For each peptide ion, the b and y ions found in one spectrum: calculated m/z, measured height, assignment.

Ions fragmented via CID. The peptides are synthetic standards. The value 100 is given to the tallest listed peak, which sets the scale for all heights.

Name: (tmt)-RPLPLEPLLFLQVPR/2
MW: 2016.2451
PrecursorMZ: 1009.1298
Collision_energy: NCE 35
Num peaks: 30
371.240 1 y3
386.271 18 b1
499.299 2 y4
516.824 3 b7++
573.366 7 b8++
596.408 4 b3
612.383 3 y5
629.908 20 b9++
703.442 21 b10++
759.984 15 b11++
806.545 5 b5
824.013 50 b12++
872.535 3 y7
873.548 10 b13++
922.074 7 b14++
935.588 44 b6
985.619 2 y8
1082.672 63 y9
1145.724 4 b8
1211.715 5 y10
1258.808 7 b9
1324.799 2 y11
1405.877 5 b10
1421.851 24 y12
1518.961 6 b11
1534.936 2 y13
1631.988 100 y14
1647.020 7 b12
1746.088 12 b13
1843.141 4 b14

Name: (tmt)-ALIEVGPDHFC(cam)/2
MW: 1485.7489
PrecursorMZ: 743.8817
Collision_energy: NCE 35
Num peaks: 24
301.207 4 b1
326.117 5 y2
414.291 8 b2
416.176 2 y7++
463.176 10 y3
480.698 2 y8++
527.375 10 b3
537.240 2 y9++
578.203 8 y4
581.327 100 b9++
593.782 1 y10++
654.861 76 b10++
656.418 41 b4
675.255 8 y5
732.277 14 y6
755.486 23 b5
812.508 20 b6
831.345 14 y7
909.561 2 b7
960.388 6 y8
1024.588 38 b8
1073.472 2 y9
1161.646 8 b9
1186.556 3 y10

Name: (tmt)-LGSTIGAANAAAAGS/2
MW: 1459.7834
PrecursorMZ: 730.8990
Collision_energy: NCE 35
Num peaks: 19
305.146 22 y4
343.254 11 b1
376.183 11 y5
400.276 11 b2
487.308 11 b3
561.263 33 y7
588.355 22 b4
632.300 44 y8
701.440 89 b5
703.337 33 y9
760.358 44 y10
829.498 67 b7
873.442 11 y11
900.535 78 b8
1014.578 33 b9
1085.615 56 b10
1156.652 100 b11
1227.689 78 b12
1298.727 11 b13

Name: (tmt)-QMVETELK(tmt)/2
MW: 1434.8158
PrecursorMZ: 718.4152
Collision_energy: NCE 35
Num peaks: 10
358.229 43 b1
376.276 35 y1
489.269 100 b2
588.338 46 b3
618.402 14 y3
818.428 14 b5
848.493 47 y5
947.561 94 y6
1060.555 32 b7
1078.602 65 y7

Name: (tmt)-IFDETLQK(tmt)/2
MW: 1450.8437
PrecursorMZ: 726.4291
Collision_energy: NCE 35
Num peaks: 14
343.254 19 b1
376.276 23 y1
490.323 12 b2
504.334 15 y2
605.350 100 b3
617.418 12 y3
718.466 22 y4
734.392 10 b4
835.440 13 b5
847.509 85 y5
948.524 12 b6
962.536 21 y6
1076.583 15 b7
1109.604 50 y7

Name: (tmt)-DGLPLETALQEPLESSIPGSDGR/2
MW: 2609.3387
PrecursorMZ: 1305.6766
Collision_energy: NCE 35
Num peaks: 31
402.219 9 b2
491.221 2 y5
515.303 36 b3
588.274 55 y6
612.355 4 b4
701.358 5 y7
725.440 13 b5
788.390 7 y8
854.482 27 b6
875.422 35 y9
955.530 15 b7
1004.464 10 y10
1026.567 26 b8
1048.529 1 y20++
1117.548 3 y11
1139.651 30 b9
1214.601 100 y12
1267.710 34 b10
1343.644 26 y13
1396.752 70 b11
1471.702 13 y14
1493.805 2 b12
1584.786 22 y15
1606.889 6 b13
1655.823 16 y16
1735.932 17 b14
1756.871 26 y17
1822.964 4 b15
1885.914 9 y18
1909.996 7 b16
1998.998 2 y19

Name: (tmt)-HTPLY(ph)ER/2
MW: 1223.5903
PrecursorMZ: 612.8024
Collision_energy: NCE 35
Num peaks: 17
175.119 8 y1
304.162 6 y2
330.641 2 y4++
339.710 14 b4++
367.229 40 b1
429.691 1 y6++
461.225 10 b5++
468.277 50 b2
525.747 17 b6++
547.191 11 y3
565.330 13 b3
660.275 6 y4
678.414 17 b4
757.328 100 y5
858.376 68 y6
921.443 8 b5
1050.486 48 b6

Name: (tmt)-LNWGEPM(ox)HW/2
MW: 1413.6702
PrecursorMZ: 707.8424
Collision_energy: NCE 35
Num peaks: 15
342.156 18 y2
343.254 6 b1
457.297 5 b2
489.191 1 y3
586.244 29 y4
605.797 37 b8++
643.377 6 b3
700.398 3 b4
772.308 3 y6
829.441 100 b5
926.493 4 b6
958.388 2 y7
1072.431 3 y8
1073.529 36 b7
1210.588 2 b8

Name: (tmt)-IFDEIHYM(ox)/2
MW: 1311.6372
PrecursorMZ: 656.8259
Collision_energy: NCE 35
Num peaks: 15
329.117 25 y2
343.254 3 b1
466.175 17 y3
490.323 2 b2
492.771 100 b6++
574.303 39 b7++
579.260 24 y4
605.350 32 b3
708.302 15 y5
734.392 52 b4
823.329 1 y6
847.476 80 b5
970.398 4 y7
984.535 43 b6
1147.599 1 b7

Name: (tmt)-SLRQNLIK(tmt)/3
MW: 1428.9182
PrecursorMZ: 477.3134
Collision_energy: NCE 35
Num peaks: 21
293.697 33 b3++
301.726 1 y3++
317.202 3 b1
357.727 7 b4++
358.747 2 y4++
376.276 100 y1
414.748 17 b5++
430.286 14 b2
471.290 61 b6++
489.360 71 y2
500.827 3 y6++
527.832 29 b7++
557.369 13 y7++
586.387 4 b3
602.444 17 y3
714.446 1 b4
716.487 9 y4
828.489 2 b5
844.545 7 y5
941.573 2 b6
1054.657 3 b7

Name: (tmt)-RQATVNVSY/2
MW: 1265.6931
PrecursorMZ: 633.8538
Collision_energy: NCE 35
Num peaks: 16
182.081 1 y1
269.113 7 y2
343.711 1 b4++
386.271 3 b1
393.245 5 b5++
450.267 100 b6++
499.801 60 b7++
514.330 2 b2
543.317 75 b8++
585.367 3 b3
686.415 3 b4
785.483 9 b5
881.436 1 y8
899.526 19 b6
998.594 11 b7
1085.626 2 b8

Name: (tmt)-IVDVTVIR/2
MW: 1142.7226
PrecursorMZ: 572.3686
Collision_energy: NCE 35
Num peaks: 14
175.119 7 y1
288.203 19 y2
343.254 14 b1
387.271 3 y3
442.323 16 b2
488.319 5 y4
557.350 100 b3
587.388 75 y5
656.418 7 b4
702.414 9 y6
757.466 15 b5
801.483 33 y7
856.534 17 b6
969.618 11 b7

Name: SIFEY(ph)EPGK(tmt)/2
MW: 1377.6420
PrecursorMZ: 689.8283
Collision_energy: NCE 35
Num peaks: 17
330.200 1 y4++
348.192 3 b3
376.276 32 y1
433.297 4 y2
477.234 5 b4
516.236 5 y6++
530.350 94 y3
589.770 100 y7++
646.312 3 y8++
659.393 30 y4
720.264 12 b5
849.307 44 b6
902.422 24 y5
946.359 2 b7
1003.381 10 b8
1031.465 8 y6
1178.533 3 y7